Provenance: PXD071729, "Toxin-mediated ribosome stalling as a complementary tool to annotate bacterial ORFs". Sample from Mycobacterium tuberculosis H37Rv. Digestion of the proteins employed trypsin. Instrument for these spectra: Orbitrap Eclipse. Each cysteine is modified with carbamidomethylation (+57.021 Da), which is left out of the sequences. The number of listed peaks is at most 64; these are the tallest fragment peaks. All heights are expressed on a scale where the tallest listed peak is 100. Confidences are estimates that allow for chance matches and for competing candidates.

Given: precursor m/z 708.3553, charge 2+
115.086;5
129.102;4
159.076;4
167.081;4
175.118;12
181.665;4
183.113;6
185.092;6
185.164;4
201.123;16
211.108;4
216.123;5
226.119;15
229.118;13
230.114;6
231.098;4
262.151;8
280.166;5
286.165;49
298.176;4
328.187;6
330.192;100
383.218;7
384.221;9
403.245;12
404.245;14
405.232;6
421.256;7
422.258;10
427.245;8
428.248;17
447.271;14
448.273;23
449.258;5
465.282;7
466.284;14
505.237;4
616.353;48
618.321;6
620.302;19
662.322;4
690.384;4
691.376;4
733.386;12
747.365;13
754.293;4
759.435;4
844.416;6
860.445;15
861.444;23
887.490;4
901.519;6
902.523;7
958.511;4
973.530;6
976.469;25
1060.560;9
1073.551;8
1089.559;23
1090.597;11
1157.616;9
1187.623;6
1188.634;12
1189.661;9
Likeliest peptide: EEPSLIEINSER (confidence 90%)
Mods: none; Calculated monoisotopic mass: 1414.6940 Da; Cleavages seen: 8 of 11; Observed mass: 1414.696 Da; Residues whose order the peaks leave open: N9-E11
Ion assignments:
175.118  y1
505.237  y4
618.321  y5
747.365  y6
860.445  y7
973.530  y8
1060.560  y9
1157.616  y10
231.098  a2
Likely co-fragmented peptide: EVVLDQLGTAESR (2+, m/z 708.87): b2 229.118, y2 262.151, b3 328.187, y6 620.302, y7 733.386, y8 861.444, y9 976.469, y10 1089.559